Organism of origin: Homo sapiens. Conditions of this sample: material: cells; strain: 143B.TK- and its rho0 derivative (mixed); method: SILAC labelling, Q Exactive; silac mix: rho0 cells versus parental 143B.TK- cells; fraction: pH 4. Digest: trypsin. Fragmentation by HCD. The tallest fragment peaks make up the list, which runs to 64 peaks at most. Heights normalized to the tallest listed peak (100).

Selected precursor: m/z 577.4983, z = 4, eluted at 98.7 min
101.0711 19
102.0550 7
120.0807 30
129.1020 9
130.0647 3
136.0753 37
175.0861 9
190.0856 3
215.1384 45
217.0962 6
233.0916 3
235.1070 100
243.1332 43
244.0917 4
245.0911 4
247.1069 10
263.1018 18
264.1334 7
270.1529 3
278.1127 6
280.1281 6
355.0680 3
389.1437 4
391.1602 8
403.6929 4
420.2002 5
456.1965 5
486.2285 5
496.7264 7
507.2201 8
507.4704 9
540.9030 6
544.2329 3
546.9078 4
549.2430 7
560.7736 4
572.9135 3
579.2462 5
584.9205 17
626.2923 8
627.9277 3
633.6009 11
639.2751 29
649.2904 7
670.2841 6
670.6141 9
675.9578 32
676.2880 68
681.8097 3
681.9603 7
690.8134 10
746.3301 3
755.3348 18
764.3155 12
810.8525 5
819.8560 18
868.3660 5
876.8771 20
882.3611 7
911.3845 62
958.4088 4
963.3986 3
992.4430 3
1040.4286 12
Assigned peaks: 101.0711 is imm Q, 102.0550 is imm E, 120.0807 is imm F, 136.0753 is imm Y, 235.1070 is a2, 244.0917 is internal NE, 245.0911 is b2-H2O, 263.1018 is b2, 278.1127 is internal YN, 391.1602 is b3, 403.6929 is y6 2+, 420.2002 is y3, 496.7264 is y8 2+, 546.9078 is y13 3+, 549.2430 is y4, 560.7736 is y9 2+, 584.9205 is y14 3+, 626.2923 is y10 2+, 639.2751 is y15 3+, 681.8097 is y11-H2O 2+, 681.9603 is y16 3+, 690.8134 is y11 2+, 746.3301 is y12-H2O 2+, 755.3348 is y12 2+, 810.8525 is y13-H2O 2+, 819.8560 is y13 2+, 868.3660 is y14-NH3 2+, 876.8771 is y14 2+, 958.4088 is y15 2+, 992.4430 is y8
Peptide: DFQYNEEEMKADKEEMNR at M+1, probability 0.90
Elemental formula: C95H144N26O37S2; Protein's organism: Homo sapiens; Measured neutral mass: 2305.964 Da (M+1 peak); Stretches of unproven order: D1-F2, A11-D12, K13-E14, M16-R18